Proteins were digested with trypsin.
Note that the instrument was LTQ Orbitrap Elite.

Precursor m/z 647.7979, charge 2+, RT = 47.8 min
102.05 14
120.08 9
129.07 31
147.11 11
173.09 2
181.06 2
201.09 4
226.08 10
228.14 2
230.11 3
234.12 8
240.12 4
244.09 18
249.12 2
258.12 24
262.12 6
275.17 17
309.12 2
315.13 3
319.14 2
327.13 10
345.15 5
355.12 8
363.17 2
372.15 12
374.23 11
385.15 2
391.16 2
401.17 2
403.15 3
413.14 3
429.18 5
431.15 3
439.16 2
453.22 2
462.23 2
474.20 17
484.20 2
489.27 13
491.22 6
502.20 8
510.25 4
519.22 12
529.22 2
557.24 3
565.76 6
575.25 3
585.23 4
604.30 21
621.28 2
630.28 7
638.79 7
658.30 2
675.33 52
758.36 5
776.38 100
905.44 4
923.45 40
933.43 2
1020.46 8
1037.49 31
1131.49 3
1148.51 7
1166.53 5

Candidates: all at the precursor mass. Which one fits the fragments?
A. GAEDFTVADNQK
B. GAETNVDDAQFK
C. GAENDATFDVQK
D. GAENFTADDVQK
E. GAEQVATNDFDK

D, sequence GAENFTADDVQK. Matched b and y ions stand at 4 for A, 3 for B, 9 for C, 12 for D and 3 for E.

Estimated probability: 99%
Peaks accounted for: 776.38 = y7; 675.33 = y6; 923.45 = y8; 1037.49 = y9; 604.30 = y5; 244.09 = int(EN); 275.17 = y2; 102.05 = E immonium; 489.27 = y4; 372.15 = b4; 519.22 = b5; 147.11 = y1; 226.08 = int(EN-H2O); 120.08 = F immonium; 1020.46 = y9-NH3; 355.12 = b4-NH3; 502.20 = b5-NH3; 234.12 = int(NF-CO); 1148.51 = y10-H2O; 638.79 = precursor-H2O 2+; 262.12 = int(NF); 491.22 = a5; 1166.53 = y10; 345.15 = int(NFT-H2O); 905.44 = y8-H2O; 201.09 = int(AE); 510.25 = y9-H2O 2+; 575.25 = y10-NH3 2+; 403.15 = int(TADD); 230.11 = a3; 315.13 = int(AEN); 391.16 = int(ENF); 462.23 = y8 2+; 453.22 = y8-H2O 2+; 363.17 = int(NFT); 401.17 = int(ADDV); 173.09 = int(TA); 249.12 = int(FT); 658.30 = y6-NH3